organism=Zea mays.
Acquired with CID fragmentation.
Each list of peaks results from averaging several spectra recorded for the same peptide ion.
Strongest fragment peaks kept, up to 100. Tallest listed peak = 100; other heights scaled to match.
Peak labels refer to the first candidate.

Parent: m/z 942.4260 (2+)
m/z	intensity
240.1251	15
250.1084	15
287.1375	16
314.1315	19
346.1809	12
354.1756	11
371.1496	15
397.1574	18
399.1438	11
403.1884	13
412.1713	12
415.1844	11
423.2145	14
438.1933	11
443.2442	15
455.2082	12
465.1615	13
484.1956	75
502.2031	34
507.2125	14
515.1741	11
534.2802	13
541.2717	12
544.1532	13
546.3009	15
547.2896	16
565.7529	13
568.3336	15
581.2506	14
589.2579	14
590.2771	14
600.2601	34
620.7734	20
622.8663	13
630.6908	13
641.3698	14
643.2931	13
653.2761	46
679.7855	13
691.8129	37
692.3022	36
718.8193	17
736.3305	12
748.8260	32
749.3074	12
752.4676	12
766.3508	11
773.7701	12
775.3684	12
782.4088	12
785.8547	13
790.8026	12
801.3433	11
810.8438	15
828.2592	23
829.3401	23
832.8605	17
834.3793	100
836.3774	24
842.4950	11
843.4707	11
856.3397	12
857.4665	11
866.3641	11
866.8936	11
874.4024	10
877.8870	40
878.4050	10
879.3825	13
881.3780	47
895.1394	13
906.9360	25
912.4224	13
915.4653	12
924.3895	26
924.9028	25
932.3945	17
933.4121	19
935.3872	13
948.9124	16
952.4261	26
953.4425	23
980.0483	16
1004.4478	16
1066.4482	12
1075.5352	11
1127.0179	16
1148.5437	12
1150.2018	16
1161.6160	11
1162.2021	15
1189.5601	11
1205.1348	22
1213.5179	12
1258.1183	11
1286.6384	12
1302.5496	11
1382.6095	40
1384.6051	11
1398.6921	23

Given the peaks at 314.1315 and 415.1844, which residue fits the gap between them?
Gap 101.0529: threonine (T), residue mass 101.0477.

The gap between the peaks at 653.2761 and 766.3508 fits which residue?
Gap of 113.0747 observed, consistent with residue mass 113.0841 for leucine or isoleucine (L/I).

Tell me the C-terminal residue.
R, arginine.

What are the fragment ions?
* 653.2761 = y5
* 766.3508 = y6
* 881.3780 = y7
* 952.4261 = y8
* 643.2931 = y10++
* 1382.6095 = y11
* 691.8129 = y11++
* 785.8547 = y13++
* 834.3793 = y14++
* 877.8870 = y15++
* 314.1315 = b3
* 415.1844 = b4
* 502.2031 = b5
* 932.3945 = b8
* 749.3074 = y6-NH3
* 935.3872 = y8-NH3
* 397.1574 = b4-H2O
* 484.1956 = b5-H2O
* 581.2506 = b6-H2O
* 1213.5179 = b11-H2O
* 933.4121 = precursor-H2O++
* 953.4425 = y8 iso1

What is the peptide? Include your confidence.
(+42.01)-SSPTSPWFADLFTDDR
How sure: confident, 99%

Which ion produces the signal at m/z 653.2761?
What appears at m/z 653.2761 is y5, namely the last 5 residues (FTDDR), charge 1+.

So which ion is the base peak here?
For m/z 834.3793, the assignment is y14++: the last 14 residues (PTSPWFADLFTDDR), charge 2+.

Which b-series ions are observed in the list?
b3, b4, b5 and b8.

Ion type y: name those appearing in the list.
y5, y6, y7, y8, y10, y11, y13, y14 and y15.